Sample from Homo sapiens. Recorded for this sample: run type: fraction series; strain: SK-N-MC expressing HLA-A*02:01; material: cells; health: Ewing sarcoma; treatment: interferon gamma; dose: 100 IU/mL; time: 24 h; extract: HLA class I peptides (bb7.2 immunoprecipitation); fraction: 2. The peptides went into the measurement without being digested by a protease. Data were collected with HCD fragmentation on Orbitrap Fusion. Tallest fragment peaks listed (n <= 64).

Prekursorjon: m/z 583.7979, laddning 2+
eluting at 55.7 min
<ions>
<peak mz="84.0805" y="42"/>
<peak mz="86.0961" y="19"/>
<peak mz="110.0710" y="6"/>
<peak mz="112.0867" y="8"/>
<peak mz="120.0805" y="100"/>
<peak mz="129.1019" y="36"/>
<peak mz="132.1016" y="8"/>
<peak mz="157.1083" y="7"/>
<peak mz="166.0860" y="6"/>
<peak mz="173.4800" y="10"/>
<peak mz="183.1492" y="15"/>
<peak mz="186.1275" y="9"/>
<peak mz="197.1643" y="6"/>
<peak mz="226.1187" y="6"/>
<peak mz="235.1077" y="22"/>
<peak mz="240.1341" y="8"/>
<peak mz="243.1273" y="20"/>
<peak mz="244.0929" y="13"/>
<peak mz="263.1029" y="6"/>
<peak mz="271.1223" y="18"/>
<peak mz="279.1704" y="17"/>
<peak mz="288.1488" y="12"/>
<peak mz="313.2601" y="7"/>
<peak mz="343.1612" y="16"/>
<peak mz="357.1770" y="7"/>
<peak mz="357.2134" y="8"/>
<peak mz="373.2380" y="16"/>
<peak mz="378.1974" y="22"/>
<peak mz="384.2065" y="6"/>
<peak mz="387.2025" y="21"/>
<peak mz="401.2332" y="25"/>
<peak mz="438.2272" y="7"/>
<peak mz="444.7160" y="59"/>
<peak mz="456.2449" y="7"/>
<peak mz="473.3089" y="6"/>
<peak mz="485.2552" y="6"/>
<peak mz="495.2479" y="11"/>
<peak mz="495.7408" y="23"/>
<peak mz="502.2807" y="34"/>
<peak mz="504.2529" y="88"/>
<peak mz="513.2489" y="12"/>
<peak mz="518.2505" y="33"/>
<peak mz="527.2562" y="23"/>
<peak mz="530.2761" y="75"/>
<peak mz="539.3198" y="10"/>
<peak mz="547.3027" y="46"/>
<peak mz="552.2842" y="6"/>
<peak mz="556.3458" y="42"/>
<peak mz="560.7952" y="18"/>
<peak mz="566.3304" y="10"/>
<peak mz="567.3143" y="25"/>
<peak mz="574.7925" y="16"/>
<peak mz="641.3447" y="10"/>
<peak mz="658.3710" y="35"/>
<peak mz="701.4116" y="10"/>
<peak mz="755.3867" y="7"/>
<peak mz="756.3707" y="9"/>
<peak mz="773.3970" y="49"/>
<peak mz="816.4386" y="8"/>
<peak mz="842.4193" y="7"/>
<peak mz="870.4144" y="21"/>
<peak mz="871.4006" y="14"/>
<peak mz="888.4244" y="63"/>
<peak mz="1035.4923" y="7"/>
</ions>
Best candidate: RMLEKDDFL
ID confidence: 0.99
Modifications: none | Formula: C51H83N13O16S | Calculated monoisotopic mass: 1165.5801 Da | Precursor mass error: +0.9 ppm | Explained intensity: 60% | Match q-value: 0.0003 | Protein's organism: Homo sapiens
Peak labels: Imm-F = 120.0805, b4 = 530.2761, b7 = 888.4244, b7(2+) = 444.7160, b6 = 773.3970, Imm-K-NH3 = 84.0805, b5 = 658.3710, a4 = 502.2807, b8(2+) = 518.2505, b3 = 401.2332, b6-H2O(2+) = 378.1974, internal DF-CO = 235.1077, b6(2+) = 387.2025, b7-H2O = 870.4144, Imm-L/I = 86.0961, b2-NH3 = 271.1223, y2 = 279.1704, a3 = 373.2380, p-H2O(2+) = 574.7925, b7-NH3 = 871.4006, b4-NH3 = 513.2489, b2 = 288.1488, b5-NH3 = 641.3447, b6-NH3 = 756.3707, y1 = 132.1016, Imm-R-NH3 = 112.0867, b8 = 1035.4923, b6-H2O = 755.3867, b3-NH3 = 384.2065, internal DF = 263.1029